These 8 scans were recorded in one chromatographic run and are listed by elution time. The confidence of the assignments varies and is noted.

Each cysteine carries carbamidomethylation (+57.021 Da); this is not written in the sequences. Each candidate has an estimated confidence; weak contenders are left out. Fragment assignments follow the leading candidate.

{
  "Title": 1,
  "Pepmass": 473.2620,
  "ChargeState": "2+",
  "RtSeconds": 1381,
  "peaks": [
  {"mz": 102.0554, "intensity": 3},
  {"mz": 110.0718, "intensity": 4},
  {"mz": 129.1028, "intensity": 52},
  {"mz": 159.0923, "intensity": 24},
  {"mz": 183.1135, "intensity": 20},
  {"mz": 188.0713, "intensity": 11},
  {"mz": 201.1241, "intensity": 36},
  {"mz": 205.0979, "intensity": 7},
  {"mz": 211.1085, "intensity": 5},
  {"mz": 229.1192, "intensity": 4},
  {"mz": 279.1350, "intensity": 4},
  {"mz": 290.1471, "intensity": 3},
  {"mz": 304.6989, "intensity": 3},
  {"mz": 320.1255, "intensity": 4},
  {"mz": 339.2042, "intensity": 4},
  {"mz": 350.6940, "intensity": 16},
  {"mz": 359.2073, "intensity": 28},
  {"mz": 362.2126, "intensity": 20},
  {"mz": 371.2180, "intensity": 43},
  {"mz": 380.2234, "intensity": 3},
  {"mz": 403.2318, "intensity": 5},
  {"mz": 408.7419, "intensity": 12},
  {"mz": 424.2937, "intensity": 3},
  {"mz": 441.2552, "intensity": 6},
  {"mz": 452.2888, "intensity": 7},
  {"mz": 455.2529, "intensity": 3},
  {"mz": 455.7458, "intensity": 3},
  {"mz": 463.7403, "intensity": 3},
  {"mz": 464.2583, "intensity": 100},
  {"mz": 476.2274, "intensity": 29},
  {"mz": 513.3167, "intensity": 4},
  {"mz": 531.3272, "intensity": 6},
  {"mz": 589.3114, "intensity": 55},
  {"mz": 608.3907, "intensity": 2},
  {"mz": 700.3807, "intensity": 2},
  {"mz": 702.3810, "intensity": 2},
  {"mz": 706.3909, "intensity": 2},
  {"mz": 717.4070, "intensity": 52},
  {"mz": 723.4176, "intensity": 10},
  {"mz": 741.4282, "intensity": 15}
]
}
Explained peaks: 205.0979 y1 | 320.1255 y2 | 476.2274 y3 | 589.3114 y4 | 717.4070 y5 | 359.2073 y5++ | 408.7419 y6++ | 229.1192 b2 | 741.4282 b6 | 371.2180 b6++ | 700.3807 y5-NH3 | 350.6940 y5-NH3++ | 211.1085 b2-H2O | 339.2042 b3-H2O | 452.2888 b4-H2O | 608.3907 b5-H2O | 304.6989 b5-H2O++ | 723.4176 b6-H2O | 362.2126 b6-H2O++ | 102.0554 a1 | 201.1241 a2 | 464.2583 precursor-H2O++ | 513.3167 internal-KIRD | 159.0923 Imm-W
Rank 1: EVKIRDW (0.99)
Mods: none
Cleavages seen: 6 of 6
Order not shown by the fragments: none

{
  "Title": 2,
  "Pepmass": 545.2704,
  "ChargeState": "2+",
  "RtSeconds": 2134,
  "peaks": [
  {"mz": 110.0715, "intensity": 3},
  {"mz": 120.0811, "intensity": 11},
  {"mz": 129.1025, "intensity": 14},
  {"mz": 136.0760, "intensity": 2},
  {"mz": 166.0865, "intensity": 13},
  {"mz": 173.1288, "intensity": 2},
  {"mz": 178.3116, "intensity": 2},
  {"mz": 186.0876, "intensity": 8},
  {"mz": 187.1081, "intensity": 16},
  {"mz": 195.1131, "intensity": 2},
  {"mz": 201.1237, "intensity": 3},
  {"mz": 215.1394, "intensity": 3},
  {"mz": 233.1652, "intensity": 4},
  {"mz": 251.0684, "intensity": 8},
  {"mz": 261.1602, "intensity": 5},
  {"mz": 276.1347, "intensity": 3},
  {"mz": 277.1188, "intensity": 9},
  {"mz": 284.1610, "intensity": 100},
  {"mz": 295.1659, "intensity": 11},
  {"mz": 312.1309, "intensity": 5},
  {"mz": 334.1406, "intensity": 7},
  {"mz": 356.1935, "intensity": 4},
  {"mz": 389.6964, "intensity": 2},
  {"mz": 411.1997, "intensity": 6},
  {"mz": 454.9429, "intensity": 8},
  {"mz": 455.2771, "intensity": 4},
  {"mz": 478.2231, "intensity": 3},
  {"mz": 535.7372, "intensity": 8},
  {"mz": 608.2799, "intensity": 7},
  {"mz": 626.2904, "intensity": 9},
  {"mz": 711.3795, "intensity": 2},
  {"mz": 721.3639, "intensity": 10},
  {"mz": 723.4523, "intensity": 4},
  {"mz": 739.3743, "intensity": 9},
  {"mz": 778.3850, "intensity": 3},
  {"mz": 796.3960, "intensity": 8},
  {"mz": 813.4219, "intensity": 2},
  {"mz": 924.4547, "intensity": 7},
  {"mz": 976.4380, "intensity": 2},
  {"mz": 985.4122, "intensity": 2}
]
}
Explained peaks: 166.0865 y1 | 312.1309 b3 | 411.1997 b4 | 626.2904 b7 | 739.3743 b8 | 796.3960 b9 | 924.4547 b10 | 276.1347 y2-H2O | 277.1188 y2-NH3 | 334.1406 y3-NH3 | 608.2799 b7-H2O | 721.3639 b8-H2O | 778.3850 b9-H2O | 389.6964 b9-H2O++ | 711.3795 a8 | 110.0715 Imm-H | 120.0811 Imm-F
Rank 1: SSHVGGTLGQF (0.99)
Mods: none
Cleavages seen: 6 of 10
Order not shown by the fragments: S1-H3, G5-T7

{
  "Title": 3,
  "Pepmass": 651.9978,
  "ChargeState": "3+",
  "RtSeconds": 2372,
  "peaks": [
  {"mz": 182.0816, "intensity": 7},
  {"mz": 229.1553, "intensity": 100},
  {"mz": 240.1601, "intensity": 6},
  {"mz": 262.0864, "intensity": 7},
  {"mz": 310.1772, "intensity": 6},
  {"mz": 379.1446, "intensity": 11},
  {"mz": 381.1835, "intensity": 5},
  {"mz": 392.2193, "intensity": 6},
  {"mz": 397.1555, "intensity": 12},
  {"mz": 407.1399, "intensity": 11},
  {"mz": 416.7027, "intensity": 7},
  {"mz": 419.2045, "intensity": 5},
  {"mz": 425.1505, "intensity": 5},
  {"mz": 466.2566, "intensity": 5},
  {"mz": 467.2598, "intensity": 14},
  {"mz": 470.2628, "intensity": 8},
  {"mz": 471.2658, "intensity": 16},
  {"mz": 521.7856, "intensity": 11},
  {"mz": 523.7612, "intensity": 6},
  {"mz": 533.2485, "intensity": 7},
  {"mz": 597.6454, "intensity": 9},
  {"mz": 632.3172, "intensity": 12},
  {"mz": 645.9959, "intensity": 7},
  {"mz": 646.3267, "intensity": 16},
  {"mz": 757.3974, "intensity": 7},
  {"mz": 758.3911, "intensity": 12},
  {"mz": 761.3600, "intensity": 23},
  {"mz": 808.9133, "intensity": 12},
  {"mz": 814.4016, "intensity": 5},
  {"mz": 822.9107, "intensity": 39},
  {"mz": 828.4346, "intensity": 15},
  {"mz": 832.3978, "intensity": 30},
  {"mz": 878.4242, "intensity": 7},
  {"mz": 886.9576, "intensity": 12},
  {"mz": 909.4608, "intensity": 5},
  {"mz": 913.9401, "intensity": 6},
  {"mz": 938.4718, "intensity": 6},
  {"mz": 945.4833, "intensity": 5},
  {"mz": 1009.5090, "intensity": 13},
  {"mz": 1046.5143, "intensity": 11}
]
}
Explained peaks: 182.0816 y1 | 310.1772 y2 | 938.4718 y7 | 1009.5090 y8 | 419.2045 b3 | 533.2485 b5 | 632.3172 b6 | 761.3600 b7 | 381.1835 b7++ | 832.3978 b8 | 416.7027 b8++ | 945.4833 b9 | 758.3911 b14++ | 822.9107 b15++ | 886.9576 b16++ | 814.4016 b15-NH3++ | 645.9959 precursor-H2O+++ | 646.3267 precursor-NH3+++
Rank 1: RFDGGVEAIATRQNEKY (0.99)
Mods: none
Cleavages seen: 10 of 16
Order not shown by the fragments: R1-D3, T11-N14

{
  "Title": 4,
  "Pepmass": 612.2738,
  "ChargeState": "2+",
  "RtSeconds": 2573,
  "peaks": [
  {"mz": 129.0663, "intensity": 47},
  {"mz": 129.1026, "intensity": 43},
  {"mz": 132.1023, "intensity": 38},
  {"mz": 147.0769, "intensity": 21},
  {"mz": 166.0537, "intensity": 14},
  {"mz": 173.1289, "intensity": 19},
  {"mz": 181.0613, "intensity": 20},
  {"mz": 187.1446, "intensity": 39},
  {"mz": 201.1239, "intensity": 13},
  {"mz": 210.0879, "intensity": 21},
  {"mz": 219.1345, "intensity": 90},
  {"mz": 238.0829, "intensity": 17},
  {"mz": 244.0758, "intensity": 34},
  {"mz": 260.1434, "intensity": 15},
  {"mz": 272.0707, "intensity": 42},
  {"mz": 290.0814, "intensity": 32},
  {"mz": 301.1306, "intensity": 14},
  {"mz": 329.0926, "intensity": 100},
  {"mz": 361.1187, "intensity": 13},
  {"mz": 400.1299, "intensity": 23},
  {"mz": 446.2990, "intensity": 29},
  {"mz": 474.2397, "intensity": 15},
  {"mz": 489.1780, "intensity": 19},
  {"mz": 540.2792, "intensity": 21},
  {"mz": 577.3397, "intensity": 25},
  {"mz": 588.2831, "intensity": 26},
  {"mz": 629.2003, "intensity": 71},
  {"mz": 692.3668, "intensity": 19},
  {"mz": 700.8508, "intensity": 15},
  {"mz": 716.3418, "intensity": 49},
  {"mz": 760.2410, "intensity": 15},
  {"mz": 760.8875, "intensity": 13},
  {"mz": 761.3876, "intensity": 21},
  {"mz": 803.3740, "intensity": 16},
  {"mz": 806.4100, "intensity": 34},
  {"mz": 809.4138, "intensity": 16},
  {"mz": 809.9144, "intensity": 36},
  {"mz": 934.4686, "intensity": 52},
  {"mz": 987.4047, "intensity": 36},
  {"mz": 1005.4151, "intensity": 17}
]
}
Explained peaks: 132.1023 y1 | 219.1345 y2 | 446.2990 y4 | 577.3397 y5 | 692.3668 y6 | 806.4100 y7 | 934.4686 y9 | 290.0814 b2 | 1005.4151 b9 | 201.1239 y2-H2O | 272.0707 b2-H2O | 329.0926 b3-H2O | 400.1299 b4-H2O | 629.2003 b6-H2O | 760.2410 b7-H2O | 987.4047 b9-H2O | 129.0663 internal-GA | 260.1434 internal-MK | 361.1187 internal-NDM | 474.2397 internal-DMKV
Rank 1: ECGANDMKVSL (0.99)
Mods: only the fixed ones
Cleavages seen: 7 of 10
Order not shown by the fragments: E1-C2, G3-A4, K8-V9

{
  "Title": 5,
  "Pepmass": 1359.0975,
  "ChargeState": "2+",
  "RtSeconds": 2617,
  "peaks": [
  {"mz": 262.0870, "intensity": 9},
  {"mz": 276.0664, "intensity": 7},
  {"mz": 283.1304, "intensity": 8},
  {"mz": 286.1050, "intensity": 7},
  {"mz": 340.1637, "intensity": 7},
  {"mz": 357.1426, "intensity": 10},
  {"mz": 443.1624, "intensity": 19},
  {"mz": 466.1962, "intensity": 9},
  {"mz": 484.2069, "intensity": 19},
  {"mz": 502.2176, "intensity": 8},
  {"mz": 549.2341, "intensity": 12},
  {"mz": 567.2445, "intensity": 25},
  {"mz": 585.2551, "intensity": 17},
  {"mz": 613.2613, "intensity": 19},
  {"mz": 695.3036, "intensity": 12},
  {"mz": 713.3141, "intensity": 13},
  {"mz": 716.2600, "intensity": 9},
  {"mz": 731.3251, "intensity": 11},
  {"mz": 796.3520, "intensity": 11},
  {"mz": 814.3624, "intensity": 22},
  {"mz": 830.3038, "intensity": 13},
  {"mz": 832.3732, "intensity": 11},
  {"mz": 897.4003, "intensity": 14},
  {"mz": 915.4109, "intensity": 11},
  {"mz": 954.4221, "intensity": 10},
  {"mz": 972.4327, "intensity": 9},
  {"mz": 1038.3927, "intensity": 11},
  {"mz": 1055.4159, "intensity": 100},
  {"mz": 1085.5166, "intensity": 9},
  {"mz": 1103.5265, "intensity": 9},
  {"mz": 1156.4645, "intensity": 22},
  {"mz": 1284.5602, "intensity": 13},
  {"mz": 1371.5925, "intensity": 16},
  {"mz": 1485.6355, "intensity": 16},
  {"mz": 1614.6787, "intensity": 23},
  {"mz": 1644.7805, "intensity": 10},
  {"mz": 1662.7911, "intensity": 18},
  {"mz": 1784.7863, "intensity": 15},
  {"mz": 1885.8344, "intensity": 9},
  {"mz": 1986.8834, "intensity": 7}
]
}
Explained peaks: 283.1304 y2 | 443.1624 y3 | 716.2600 y6 | 830.3038 y7 | 1055.4159 y9 | 1156.4645 y10 | 1284.5602 y11 | 1371.5925 y12 | 1485.6355 y13 | 1614.6787 y14 | 1784.7863 y16 | 1885.8344 y17 | 1986.8834 y18 | 502.2176 b5 | 731.3251 b7 | 832.3732 b8 | 1103.5265 b11 | 1662.7911 b16 | 1038.3927 y9-NH3 | 484.2069 b5-H2O | 585.2551 b6-H2O | 713.3141 b7-H2O | 814.3624 b8-H2O | 915.4109 b9-H2O | 972.4327 b10-H2O | 1085.5166 b11-H2O | 1644.7805 b16-H2O | 262.0870 internal-CT | 276.0664 internal-DC | 340.1637 internal-PQN | 613.2613 internal-PQNSAD
Rank 1: EVDGTTQTTGIENSKTPQNSADCTY (0.99)
Mods: only the fixed ones
Cleavages seen: 14 of 24
Order not shown by the fragments: E1-T5, T6-Q7, G10-I11, P17-Q18, S20-D22, T24-Y25

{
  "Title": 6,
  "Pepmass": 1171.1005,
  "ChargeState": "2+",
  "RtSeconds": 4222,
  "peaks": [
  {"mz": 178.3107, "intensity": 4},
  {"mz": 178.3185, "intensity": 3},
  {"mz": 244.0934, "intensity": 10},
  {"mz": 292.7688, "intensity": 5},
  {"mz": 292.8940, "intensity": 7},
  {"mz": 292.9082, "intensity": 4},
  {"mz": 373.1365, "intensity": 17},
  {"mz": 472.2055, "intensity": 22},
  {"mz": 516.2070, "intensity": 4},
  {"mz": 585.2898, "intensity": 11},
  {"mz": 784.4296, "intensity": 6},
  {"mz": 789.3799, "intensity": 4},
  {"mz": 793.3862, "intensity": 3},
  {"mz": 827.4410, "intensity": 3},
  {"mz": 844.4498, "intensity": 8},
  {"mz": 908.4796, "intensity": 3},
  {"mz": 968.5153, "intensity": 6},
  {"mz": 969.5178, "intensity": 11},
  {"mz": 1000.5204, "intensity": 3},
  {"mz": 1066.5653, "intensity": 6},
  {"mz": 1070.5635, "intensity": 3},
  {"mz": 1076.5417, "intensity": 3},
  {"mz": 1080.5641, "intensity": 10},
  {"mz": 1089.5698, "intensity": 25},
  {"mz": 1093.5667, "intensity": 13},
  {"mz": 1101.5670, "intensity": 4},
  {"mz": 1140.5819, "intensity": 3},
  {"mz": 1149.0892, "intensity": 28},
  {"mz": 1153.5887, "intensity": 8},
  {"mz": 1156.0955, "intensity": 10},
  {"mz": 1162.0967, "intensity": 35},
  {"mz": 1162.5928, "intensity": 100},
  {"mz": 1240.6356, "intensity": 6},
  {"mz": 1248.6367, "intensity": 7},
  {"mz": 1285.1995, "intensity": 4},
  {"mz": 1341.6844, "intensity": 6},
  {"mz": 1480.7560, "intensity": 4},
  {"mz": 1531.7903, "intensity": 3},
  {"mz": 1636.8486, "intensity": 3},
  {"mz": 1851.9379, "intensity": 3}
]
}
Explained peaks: 1093.5667 y10 | 1240.6356 y11 | 1341.6844 y12 | 827.4410 y15++ | 1070.5635 y20++ | 1000.5204 b10 | 1101.5670 b11 | 1248.6367 b12 | 1531.7903 b15 | 844.4498 b16++ | 908.4796 b17++ | 1080.5641 b21++ | 793.3862 y7-NH3 | 1076.5417 y10-NH3 | 1480.7560 y13-NH3 | 1636.8486 y15-NH3 | 1851.9379 y17-NH3 | 1162.0967 precursor-H2O++ | 1162.5928 precursor-NH3++
Rank 1: NSGTLTNGVRTFPSVRQSSGLY (0.90)
Mods: none
Cleavages seen: 9 of 21
Order not shown by the fragments: N1-S2, G3-N7, G8-R10, P13-V15, S18-L21

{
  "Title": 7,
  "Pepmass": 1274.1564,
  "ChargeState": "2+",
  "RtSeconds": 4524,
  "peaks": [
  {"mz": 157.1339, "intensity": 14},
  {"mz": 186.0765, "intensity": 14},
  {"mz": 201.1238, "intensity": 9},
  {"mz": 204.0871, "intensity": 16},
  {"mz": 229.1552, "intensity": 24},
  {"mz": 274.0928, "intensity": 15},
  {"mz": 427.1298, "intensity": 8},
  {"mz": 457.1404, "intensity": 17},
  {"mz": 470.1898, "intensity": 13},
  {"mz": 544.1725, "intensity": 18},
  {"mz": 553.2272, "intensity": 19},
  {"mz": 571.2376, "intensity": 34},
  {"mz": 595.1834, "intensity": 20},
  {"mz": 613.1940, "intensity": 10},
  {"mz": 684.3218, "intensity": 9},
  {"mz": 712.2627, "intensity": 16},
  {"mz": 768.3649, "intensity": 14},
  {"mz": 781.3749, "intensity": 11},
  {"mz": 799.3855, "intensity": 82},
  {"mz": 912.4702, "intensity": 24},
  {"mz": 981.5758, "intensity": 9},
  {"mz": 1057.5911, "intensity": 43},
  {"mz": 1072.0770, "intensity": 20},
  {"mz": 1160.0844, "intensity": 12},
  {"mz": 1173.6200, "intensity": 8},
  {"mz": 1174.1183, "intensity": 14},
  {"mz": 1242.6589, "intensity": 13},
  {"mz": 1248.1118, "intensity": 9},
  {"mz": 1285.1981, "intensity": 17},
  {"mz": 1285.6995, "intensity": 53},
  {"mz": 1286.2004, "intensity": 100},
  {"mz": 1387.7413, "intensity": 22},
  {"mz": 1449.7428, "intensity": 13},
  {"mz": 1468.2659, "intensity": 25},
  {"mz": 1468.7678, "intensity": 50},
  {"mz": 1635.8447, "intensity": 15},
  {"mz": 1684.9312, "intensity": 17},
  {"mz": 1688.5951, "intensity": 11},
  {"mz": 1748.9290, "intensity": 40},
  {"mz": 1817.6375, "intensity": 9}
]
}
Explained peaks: 229.1552 y2 | 799.3855 y8 | 912.4702 y9 | 768.3649 b6 | 1449.7428 b12 | 1635.8447 b14 | 1748.9290 b15 | 1160.0844 b21++ | 684.3218 y7-H2O | 781.3749 y8-H2O | 1684.9312 b15-CH4SO | 470.1898 internal-PEGGE | 571.2376 internal-PEGGET
Rank 1: ITKM(+15.99)DYPKQTQVSVLPEGGETPL (0.60)

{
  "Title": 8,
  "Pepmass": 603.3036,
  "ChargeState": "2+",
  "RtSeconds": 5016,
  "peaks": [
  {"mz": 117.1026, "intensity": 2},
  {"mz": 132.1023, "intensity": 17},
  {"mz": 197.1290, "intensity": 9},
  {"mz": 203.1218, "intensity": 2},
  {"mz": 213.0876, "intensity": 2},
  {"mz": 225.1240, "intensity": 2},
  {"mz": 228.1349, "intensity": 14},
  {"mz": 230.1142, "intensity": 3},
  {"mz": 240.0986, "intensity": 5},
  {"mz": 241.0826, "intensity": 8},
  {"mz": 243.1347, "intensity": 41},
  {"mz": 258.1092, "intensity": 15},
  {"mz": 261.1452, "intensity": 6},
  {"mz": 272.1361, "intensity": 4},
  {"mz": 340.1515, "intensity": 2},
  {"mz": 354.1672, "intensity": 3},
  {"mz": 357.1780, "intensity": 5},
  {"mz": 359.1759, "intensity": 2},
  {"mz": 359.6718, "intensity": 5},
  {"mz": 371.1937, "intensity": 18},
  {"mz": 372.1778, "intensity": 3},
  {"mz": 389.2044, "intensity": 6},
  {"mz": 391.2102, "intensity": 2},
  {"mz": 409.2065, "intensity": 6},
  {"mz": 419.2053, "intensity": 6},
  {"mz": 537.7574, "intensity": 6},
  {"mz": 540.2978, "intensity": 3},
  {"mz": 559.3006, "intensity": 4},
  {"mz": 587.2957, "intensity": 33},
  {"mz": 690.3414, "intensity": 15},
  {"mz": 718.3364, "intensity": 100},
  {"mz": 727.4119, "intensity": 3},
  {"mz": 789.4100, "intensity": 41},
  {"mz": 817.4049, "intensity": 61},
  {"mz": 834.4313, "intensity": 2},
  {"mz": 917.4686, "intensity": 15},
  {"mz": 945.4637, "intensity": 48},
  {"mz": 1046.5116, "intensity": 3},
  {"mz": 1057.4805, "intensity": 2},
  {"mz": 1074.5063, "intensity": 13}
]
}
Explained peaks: 132.1023 y1 | 261.1452 y2 | 389.2044 y3 | 272.1361 b2 | 419.2053 b3 | 587.2957 b5 | 718.3364 b6 | 359.6718 b6++ | 817.4049 b7 | 409.2065 b7++ | 945.4637 b8 | 1074.5063 b9 | 537.7574 b9++ | 243.1347 y2-H2O | 371.1937 y3-H2O | 372.1778 y3-NH3 | 1057.4805 b9-NH3 | 391.2102 a3 | 559.3006 a5 | 690.3414 a6 | 789.4100 a7 | 917.4686 a8 | 1046.5116 a9 | 228.1349 internal-VQ | 230.1142 internal-QE-CO | 240.0986 internal-QE-H2O | 258.1092 internal-QE | 357.1780 internal-VQE | 359.1759 internal-MVQ
Rank 1: RDFPAMVQEL (0.99)
Mods: none
Cleavages seen: 7 of 9
Order not shown by the fragments: R1-D2, P4-A5

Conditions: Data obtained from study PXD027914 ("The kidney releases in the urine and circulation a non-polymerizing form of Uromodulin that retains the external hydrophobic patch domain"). Species: Homo sapiens. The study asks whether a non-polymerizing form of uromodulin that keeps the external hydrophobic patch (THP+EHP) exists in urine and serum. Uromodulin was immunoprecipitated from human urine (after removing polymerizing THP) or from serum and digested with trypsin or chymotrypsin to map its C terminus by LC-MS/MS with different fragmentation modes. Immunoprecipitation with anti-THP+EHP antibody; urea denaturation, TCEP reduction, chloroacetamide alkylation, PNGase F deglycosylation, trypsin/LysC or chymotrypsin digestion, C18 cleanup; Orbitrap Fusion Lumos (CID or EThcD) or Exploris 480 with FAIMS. Sample details: method: Orbitrap Fusion Lumos, chymotrypsin digest, EThcD. Digestion protease: chymotrypsin. These are HCD spectra.